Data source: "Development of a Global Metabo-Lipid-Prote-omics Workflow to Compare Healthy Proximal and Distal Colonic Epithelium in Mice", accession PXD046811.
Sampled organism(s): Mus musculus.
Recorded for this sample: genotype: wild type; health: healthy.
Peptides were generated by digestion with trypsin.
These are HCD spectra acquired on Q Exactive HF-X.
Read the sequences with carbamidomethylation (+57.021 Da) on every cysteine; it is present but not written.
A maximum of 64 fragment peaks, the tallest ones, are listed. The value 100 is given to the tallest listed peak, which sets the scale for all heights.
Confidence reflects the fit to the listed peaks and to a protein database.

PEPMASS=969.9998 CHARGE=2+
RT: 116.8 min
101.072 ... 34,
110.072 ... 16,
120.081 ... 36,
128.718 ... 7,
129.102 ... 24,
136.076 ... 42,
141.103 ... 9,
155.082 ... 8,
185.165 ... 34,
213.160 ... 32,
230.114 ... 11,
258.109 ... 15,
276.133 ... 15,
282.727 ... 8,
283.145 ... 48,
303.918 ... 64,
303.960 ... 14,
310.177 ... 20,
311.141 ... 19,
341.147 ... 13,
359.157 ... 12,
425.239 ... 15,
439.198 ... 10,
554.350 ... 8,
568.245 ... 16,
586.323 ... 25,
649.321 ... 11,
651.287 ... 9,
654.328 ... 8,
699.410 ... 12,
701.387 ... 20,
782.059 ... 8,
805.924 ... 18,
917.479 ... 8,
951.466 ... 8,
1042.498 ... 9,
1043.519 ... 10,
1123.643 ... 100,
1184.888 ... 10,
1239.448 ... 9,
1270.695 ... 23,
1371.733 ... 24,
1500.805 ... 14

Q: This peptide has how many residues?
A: Its length is 15 residues.

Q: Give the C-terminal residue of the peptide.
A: K = lysine.

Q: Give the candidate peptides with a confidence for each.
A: YFQETFPDLVIYIYK
Confidence: 99%

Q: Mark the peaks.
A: y2 +YK (310.177) | y4 +YI (586.323) | y5 +I (699.410) | y9 (1123.643) | y10 +F (1270.695) | y12 +ET (1500.805) | b2 +YF (311.141) | b3 +Q (439.198) | b4 +E (568.245) | y1-H2O (129.102) | y13-H2O^2 (805.924) | b5-H2O (651.287) | a2 (283.145) | int LV-CO (185.165) | int LV (213.160) | int QE-CO (230.114) | int QE (258.109) | int FQ (276.133) | int QET-H2O (341.147) | int QET (359.157) | int PDLV (425.239) | int PDLVIY (701.387) | imm Q (101.072) | imm F (120.081) | imm Y (136.076)

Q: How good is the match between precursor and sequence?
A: Error +1.8 ppm vs. calculated m/z 969.9980.